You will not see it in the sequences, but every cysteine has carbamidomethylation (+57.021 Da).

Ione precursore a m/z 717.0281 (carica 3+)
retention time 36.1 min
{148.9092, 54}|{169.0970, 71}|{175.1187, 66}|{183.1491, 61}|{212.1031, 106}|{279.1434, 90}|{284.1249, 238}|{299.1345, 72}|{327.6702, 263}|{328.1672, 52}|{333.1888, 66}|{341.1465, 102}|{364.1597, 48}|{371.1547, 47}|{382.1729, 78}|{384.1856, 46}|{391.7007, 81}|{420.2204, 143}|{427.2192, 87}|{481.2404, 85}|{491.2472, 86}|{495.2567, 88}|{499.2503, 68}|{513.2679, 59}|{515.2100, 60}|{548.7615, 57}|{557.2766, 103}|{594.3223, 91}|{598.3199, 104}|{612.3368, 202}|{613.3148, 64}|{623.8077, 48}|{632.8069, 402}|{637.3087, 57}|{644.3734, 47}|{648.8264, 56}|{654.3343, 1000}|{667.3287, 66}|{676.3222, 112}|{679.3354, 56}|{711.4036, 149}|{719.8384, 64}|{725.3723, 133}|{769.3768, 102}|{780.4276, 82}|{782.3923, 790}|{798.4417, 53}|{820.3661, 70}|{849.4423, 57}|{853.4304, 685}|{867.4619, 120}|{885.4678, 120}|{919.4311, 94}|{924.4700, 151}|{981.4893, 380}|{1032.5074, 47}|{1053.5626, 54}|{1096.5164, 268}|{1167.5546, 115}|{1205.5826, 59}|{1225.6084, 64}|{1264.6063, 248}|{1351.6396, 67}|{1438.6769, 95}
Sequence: LPNSTVVSSPADGAAGAPHSGTR
Probability: 0.98
Mass error: +3.0 ppm
Share of listed intensity explained: 89%
Backbone bonds with an ion: 18 of 22
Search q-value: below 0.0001
Source protein: Helicase associated domain (Ha2) protein (TGME49_318440, A0A125YMN8)
Species: Toxoplasma gondii
Measured neutral mass: 2148.062 Da
Residues the ladder does not order: P2-T5, G21-T22
Fragment assignments: 169.0970 (int PA), 175.1187 (y1), 183.1491 (a2), 212.1031 (int PN), 279.1434 (y5++), 284.1249 (int PAD), 299.1345 (int PNS), 327.6702 (y6++), 333.1888 (y3), 341.1465 (int PADG), 371.1547 (int SPAD), 391.7007 (y8++), 420.2204 (y4), 427.2192 (y9++), 491.2472 (y11++), 495.2567 (b5-H2O), 499.2503 (int PNSTV), 513.2679 (b5), 548.7615 (y12++), 557.2766 (y5), 594.3223 (b6-H2O), 598.3199 (int PNSTVV), 612.3368 (b6), 623.8077 (y14-H2O++), 632.8069 (y14++), 637.3087 (y6-NH3), 654.3343 (y6), 676.3222 (y15++), 679.3354 (y22+++), 711.4036 (b7), 719.8384 (y16++), 725.3723 (y7), 769.3768 (y17++), 780.4276 (b8-H2O), 782.3923 (y8), 798.4417 (b8), 853.4304 (y9), 867.4619 (b9-H2O), 885.4678 (b9), 924.4700 (y10), 981.4893 (y11), 1053.5626 (b11), 1096.5164 (y12), 1167.5546 (y13), 1225.6084 (b13), 1264.6063 (y14), 1351.6396 (y15), 1438.6769 (y16)

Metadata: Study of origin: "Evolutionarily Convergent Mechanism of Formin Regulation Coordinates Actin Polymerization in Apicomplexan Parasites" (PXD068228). Sample source (organism): Toxoplasma gondii ME49. Bead-bound proteins boiled in reducing buffer, partly separated on 12% Bis-Tris gel, Coomassie-stained, excised, reduced, alkylated, trypsin-digested in gel; 2 h C18 nanoLC on Orbitrap Eclipse, data-dependent HCD MS2. Recorded for this sample: strain: ME49; extract: in-gel tryptic digest. The proteins were cleaved with trypsin. Instrument for these spectra: Orbitrap Eclipse.